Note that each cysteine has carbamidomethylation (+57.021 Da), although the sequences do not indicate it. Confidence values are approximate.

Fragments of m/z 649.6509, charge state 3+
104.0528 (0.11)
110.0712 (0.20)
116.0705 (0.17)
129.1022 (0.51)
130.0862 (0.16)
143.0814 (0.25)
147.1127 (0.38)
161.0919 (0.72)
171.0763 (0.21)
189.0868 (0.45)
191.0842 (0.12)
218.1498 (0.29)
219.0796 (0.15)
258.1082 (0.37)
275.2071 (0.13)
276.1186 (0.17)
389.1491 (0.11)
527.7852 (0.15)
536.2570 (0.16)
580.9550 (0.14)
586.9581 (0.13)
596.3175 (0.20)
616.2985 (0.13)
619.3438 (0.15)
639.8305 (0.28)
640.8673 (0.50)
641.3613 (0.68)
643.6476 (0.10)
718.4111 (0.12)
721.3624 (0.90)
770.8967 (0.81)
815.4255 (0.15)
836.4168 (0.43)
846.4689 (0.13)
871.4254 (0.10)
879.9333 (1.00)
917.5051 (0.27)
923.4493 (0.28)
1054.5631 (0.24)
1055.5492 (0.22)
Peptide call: TSSMVYSHHAQVSNSIAK (confidence 99%)
Modifications: none
Molecular formula: C82H131N25O28S
Bond coverage: 14 of 17
Measured neutral mass: 1945.931 Da
Specificity: one end was not made by the enzyme
Residues the ladder does not order: S13-I16
Labelled peaks: 104.05 is immonium M; 110.07 is immonium H; 129.10 is y1-H2O; 130.09 is y1-NH3; 147.11 is y1; 161.09 is a2; 171.08 is b2-H2O; 189.09 is b2; 191.08 is internal SM-CO; 218.15 is y2; 219.08 is internal SM; 258.11 is b3-H2O; 276.12 is b3; 389.15 is b4-H2O; 527.79 is y10^2; 586.96 is y16^3; 596.32 is y11^2; 619.34 is y6; 639.83 is y12^2; 643.65 is precursor-H2O^3; 718.41 is y7; 721.36 is y13^2; 770.90 is y14^2; 836.42 is y15^2; 846.47 is y8; 871.43 is y16-NH3^2; 879.93 is y16^2; 917.51 is y9; 923.45 is y17^2; 1054.56 is y10

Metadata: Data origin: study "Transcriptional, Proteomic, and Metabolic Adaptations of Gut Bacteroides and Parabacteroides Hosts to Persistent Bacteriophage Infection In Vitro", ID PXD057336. Protease: trypsin. MS/MS on Orbitrap Exploris 480, fragmentation by HCD.